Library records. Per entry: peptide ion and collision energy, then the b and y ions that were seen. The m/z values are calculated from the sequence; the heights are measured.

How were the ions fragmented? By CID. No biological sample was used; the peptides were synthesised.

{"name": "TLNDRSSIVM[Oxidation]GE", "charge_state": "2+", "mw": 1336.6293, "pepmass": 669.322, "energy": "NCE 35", "masses": [205.082,215.139,352.117,444.209,451.186,493.767,505.235,562.256,564.270,567.285,595.795,600.310,618.798,651.302,687.342,738.334,774.374,887.458,894.435,986.527,1009.462,1123.505,1133.562], "heights": [6,2,48,7,40,8,3,12,12,60,19,6,11,100,15,5,4,87,16,98,7,17,10], "assignment": ["y2","b2","y3","b4","y4","b9^2","y9^2","y10^2","y5","b10^2","b11^2","b5","y11^2","y6","b6","y7","b7","b8","y8","b9","y9","y10","b10"]}

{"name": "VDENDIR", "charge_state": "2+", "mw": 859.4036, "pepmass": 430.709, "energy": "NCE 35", "masses": [175.119,215.103,288.203,323.661,344.145,381.175,403.230,458.188,517.273,573.215,646.315,686.299,761.342], "heights": [9,42,28,4,9,6,13,3,28,15,100,3,41], "assignment": ["y1","b2","y2","y5^2","b3","y6^2","y3","b4","y4","b5","y5","b6","y6"]}

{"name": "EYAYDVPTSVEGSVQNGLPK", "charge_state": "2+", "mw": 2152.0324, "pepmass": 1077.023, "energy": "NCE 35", "masses": [414.271,514.772,527.214,528.314,642.241,656.373,706.873,741.309,755.441,756.407,842.473,895.452,899.495,930.971,939.409,1012.502,1026.442,1028.537,1125.510,1127.605,1214.638,1254.552,1315.685,1412.738,1497.674,1511.806,1626.833,1909.881], "heights": [1,2,1,2,3,2,4,21,3,5,4,6,12,3,1,2,3,19,5,5,5,3,2,100,2,7,5,7], "assignment": ["y4","y10^2","b4","y5","b5","y6","y14^2","b6","y7","y15^2","y8","y17^2","y9","y18^2","b8","y19^2","b9","y10","b10","y11","y12","b11","y13","y14","b14","y15","y16","b18"]}

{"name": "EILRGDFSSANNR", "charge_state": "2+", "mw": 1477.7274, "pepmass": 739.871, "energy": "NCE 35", "masses": [243.134,289.162,403.205,459.738,474.242,484.215,512.319,538.772,561.274,562.266,569.341,618.808,648.306,652.815,675.350,684.367,795.374,831.436,910.401,918.468,967.423,1005.500,1076.537,1190.580,1304.623], "heights": [2,1,3,1,5,2,11,1,10,6,4,9,13,1,72,90,100,10,9,6,45,6,11,9,10], "assignment": ["b2","y2","y3","b8^2","y4","y9^2","b4","b10^2","y5","y10^2","b5","y11^2","y6","b12^2","y12^2","b6","y7","b7","y8","b8","y9","b9","b10","b11","b12"]}